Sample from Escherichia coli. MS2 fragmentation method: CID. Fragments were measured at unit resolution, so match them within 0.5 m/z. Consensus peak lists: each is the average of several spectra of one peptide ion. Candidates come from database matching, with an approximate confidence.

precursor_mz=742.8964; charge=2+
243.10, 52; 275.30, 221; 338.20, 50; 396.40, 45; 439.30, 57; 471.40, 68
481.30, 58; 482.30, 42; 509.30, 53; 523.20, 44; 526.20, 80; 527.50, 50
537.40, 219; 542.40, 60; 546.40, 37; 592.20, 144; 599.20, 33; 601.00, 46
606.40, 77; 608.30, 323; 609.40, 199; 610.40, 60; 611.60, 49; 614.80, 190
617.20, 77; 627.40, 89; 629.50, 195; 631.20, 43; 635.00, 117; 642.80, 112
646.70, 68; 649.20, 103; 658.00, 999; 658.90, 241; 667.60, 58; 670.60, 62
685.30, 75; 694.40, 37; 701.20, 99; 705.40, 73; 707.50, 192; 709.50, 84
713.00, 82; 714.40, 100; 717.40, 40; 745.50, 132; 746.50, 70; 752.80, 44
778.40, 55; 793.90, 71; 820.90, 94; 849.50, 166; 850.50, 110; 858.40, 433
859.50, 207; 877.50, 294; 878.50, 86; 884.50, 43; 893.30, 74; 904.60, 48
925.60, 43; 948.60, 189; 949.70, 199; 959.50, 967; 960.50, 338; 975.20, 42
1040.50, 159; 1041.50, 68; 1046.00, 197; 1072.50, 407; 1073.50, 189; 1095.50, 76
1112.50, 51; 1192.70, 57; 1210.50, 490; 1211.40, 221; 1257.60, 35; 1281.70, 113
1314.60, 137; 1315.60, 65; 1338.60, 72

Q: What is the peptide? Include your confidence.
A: AVGGQITLHAFDAGK
Conf.: 99%

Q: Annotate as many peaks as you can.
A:
ion	m/z
y3	275.30
b6-NH3	509.30
b6	526.20
y5	537.40
y11 2+	601.00
y6	608.30
b7	627.40
y12 2+	629.50
y13 2+	658.00
y14 2+	707.50
y7	745.50
y7 isotope	746.50
a9	849.50
y8	858.40
b9	877.50
b9 isotope	878.50
b10	948.60
y9	959.50
y9 isotope	960.50
y10	1072.50
y10 isotope	1073.50
b11	1095.50
b12-H2O	1192.70
b12	1210.50
b12 isotope	1211.40
y12	1257.60
b13	1281.70
y13	1314.60
y13 isotope	1315.60
b14	1338.60